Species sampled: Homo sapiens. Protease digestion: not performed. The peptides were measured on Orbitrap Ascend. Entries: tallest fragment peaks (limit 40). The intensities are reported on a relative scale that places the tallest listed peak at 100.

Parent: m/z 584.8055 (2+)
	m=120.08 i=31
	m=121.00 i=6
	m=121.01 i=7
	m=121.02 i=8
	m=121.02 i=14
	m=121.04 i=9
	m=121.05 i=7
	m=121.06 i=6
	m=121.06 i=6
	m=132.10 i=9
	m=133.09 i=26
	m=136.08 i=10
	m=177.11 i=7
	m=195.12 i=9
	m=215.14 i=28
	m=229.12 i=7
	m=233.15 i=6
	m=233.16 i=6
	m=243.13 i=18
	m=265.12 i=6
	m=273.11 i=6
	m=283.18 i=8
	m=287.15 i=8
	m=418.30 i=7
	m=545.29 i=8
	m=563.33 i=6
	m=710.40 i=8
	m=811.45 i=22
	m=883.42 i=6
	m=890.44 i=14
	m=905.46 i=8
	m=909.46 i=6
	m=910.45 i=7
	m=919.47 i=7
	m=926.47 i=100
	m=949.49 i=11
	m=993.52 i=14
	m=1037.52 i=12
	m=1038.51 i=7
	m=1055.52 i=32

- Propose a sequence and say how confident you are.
    IEDTFRQFL (confidence 99%)

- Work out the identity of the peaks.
  y_1 132.10, y_4 563.33, y_5 710.40, y_6 811.45, y_7 926.47, y_8 1055.52, b_2 243.13, b_7 890.44, y_7-NH3 909.46, a_2 215.14, immonium F 120.08

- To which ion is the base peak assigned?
  The m/z 926.47 peak is y_7, meaning the last 7 residues (DTFRQFL), charge 1+.

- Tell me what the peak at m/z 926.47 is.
  The signal at m/z 926.47 is annotated y_7: the last 7 residues (DTFRQFL), charge 1+.

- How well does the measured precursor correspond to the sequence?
  We calculate m/z 584.8035, so the error is +3.4 ppm.

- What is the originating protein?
  V-type proton ATPase subunit F (ATP6V1F, Q16864), residues 48 to 56.